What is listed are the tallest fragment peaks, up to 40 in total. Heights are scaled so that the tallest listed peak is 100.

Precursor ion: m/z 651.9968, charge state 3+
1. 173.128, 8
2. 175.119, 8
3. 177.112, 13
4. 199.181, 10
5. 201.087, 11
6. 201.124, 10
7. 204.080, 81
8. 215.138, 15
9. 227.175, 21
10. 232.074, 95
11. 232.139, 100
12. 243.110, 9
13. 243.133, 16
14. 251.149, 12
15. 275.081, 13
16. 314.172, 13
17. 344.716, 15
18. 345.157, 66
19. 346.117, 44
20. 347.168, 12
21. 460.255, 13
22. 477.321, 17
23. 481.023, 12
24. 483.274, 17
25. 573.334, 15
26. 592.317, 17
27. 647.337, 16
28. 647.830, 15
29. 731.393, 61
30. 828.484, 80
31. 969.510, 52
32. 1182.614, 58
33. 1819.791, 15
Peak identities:
ion	m/z
y1 +R	175.119
y2 +G	232.139
y3 +D	347.168
y4 +I	460.255
y5 +I	573.334
y9	969.510
y12 +GGV	1182.614
b2 +C[+57.0215]A	232.074
b3 +L	345.157
y13-NH3++	647.337
a2	204.080
int(VT-CO)	173.128
int(II-CO)	199.181
int(EA)	201.087
int(VT)	201.124
int(LE-CO)	215.138
int(II)	227.175
int(QGG)	243.110
int(LE)	243.133
int(HI)	251.149
int(ALE)	314.172
Rank 1: C[+57.0215]ALEAVQGGVTSAHIIDGR (very high)
Mods: carbamidomethylation on C1
Elemental formula: C81H136N26O28S
Calculated monoisotopic mass: 1952.9738 Da
Matched intensity: 67%
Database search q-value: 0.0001
Protein: Acetylglutamate kinase (argB, Q9HTN2)
Position in protein: 258-276

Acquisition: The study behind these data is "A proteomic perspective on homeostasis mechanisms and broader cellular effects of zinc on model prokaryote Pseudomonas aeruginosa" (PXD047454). This sample is of Pseudomonas aeruginosa PAO1 origin. Recorded for this sample: material: cells; medium: M9 minimal medium; time: 16 h (mid-log phase). Digestion was done with trypsin. Instrument = Q Exactive.